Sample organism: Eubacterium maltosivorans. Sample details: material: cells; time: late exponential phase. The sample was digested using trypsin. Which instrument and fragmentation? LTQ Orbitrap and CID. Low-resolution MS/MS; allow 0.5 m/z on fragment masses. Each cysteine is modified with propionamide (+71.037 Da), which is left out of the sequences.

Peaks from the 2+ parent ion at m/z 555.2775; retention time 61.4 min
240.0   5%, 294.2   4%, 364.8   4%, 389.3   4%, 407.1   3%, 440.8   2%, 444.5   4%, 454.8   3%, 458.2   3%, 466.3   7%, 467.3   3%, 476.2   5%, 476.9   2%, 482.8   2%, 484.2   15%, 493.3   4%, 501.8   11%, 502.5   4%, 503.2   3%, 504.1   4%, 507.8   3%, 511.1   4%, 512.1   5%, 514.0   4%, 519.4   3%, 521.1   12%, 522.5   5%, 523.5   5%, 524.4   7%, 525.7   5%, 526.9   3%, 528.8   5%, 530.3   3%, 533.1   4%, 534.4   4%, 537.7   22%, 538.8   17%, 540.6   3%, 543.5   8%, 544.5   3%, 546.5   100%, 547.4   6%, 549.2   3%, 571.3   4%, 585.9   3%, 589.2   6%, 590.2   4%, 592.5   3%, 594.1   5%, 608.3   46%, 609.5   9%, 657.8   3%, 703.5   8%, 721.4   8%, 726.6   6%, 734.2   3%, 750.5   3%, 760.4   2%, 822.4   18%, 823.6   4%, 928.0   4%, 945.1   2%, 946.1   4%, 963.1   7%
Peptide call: GTETLSNLM[Oxidation]K, near certain, 99%
Chemical formula: C45H80N12O18S
Mass error: -2.7 ppm
Explained intensity: 50%
Source protein: Rubrerythrin family protein (CPZ25_016520, A0A4P9CB56)
Protein's organism: Eubacterium maltosivorans
Measured neutral mass: 1108.540 Da
Order not shown by the fragments: G1-E3, M9-K10
Assignments: y2 294.2 | y3 407.1 | b5-H2O 484.2 | y4 521.1 | parent-H2O(2+) 546.5 | b6-H2O 571.3 | b6 589.2 | y5 608.3 | y5 iso1 609.5 | b7 or y6-H2O 703.5 | y6 721.4 | y7 822.4 | y7 iso1 823.6